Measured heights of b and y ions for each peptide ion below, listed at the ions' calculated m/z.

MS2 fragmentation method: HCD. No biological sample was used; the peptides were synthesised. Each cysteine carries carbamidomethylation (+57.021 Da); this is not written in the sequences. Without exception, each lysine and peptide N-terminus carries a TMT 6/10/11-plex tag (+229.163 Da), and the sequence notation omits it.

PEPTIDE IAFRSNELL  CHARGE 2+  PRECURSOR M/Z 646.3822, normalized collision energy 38
132.102	90	y1
245.186	170	y2
343.254	340	b1
359.234	210	b4++
402.750	50	b5++
414.291	270	b2
459.772	130	b6++
524.293	999	b7++
561.360	290	b3
580.835	340	b8++
717.461	10	b4
731.405	40	y6
804.493	10	b5
878.473	80	y7
918.536	20	b6
949.510	380	y8
1047.578	50	b7
1160.662	10	b8

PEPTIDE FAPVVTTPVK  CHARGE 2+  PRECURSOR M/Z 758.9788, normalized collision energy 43
376.276	509	y1
377.239	999	b1
448.276	649	b2
475.344	60	y2
545.328	70	b3
572.397	599	y3
644.397	180	b4
673.445	110	y4
743.465	80	b5
774.492	80	y5
844.513	40	b6
873.561	40	y6
945.561	20	b7
1069.682	40	y8

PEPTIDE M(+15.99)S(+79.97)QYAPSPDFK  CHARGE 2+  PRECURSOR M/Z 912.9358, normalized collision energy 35
376.276	330	y1
377.206	100	b1
523.344	999	y2
638.371	30	y3
735.424	470	y4
822.456	90	y5
835.326	40	b4
906.363	50	b5
919.509	739	y6
990.546	230	y7
1153.609	90	y8
1281.668	30	y9